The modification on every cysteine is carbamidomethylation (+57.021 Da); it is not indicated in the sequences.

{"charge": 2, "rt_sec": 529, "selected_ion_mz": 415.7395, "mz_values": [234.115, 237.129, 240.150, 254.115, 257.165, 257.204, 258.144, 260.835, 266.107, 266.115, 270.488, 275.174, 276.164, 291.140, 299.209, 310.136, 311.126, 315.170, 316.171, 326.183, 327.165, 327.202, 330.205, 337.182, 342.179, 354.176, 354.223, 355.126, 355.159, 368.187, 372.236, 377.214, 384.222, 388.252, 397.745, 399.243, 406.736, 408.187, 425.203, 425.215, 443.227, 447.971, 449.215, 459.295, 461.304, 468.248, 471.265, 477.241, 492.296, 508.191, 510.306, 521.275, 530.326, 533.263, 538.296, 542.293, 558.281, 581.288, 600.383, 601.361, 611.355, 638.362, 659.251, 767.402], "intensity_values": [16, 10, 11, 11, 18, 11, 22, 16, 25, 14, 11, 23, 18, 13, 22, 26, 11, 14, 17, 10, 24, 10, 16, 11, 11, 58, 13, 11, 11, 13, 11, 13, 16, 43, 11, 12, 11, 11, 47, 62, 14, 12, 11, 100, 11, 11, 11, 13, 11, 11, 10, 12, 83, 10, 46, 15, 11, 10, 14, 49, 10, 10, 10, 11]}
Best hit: QTAAAIQK (very high)
Modified residues: none
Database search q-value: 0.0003
Order not shown by the fragments: Q1-T2, Q7-K8
Matched peaks:
* 258.14 = y2-NH3+
* 275.17 = y2+
* 327.20 = int AAAI
* 354.18 = b4-H2O+
* 355.16 = b4-NH3+
* 384.22 = int AAIQ
* 388.25 = y3+
* 406.74 = prec-H2O++
* 425.22 = b5-H2O+
* 443.23 = b5+
* 459.30 = y4+
* 530.33 = y5+
* 538.30 = b6-H2O+
* 601.36 = y6+

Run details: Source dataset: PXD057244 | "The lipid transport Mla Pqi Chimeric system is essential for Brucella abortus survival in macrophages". Sample origin: Brucella abortus. Conditions of this sample: material: cell lysate; extract: Strep-tag affinity pull-down of MpcA (MagStrep XT beads). The peptides result from digestion with trypsin. Instrument: timsTOF Pro.